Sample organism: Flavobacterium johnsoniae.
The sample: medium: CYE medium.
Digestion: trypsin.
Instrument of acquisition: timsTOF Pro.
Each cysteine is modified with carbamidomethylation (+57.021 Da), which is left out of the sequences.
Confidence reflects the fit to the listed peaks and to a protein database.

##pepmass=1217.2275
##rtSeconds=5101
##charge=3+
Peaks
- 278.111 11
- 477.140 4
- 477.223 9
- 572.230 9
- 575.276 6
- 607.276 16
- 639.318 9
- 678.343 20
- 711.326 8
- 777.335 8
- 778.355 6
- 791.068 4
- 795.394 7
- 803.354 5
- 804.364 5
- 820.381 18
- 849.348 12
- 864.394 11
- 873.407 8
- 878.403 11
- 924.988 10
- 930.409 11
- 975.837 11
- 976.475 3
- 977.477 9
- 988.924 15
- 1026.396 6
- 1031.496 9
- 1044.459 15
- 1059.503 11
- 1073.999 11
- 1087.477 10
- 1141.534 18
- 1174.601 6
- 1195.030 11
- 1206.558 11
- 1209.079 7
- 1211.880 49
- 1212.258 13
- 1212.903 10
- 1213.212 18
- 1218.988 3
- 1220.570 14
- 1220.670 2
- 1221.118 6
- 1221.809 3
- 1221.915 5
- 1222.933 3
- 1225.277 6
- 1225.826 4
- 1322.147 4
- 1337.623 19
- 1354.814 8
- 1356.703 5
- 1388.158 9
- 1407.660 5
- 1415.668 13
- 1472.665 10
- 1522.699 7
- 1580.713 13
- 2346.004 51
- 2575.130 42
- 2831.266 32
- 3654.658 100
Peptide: IDTYNVNGVVTQQMIDDADDLYEFLNDHYTK
P(correct): 0.60
Peaks accounted for: b5 = 607.28 | b7-NH3 = 803.35 | b7 = 820.38 | y7-NH3 = 873.41 | b9 = 976.48 | y22 2+ = 1337.62 | y24 2+ = 1415.67 | y25 2+ = 1472.67 | y19 = 2346.00 | y21 = 2575.13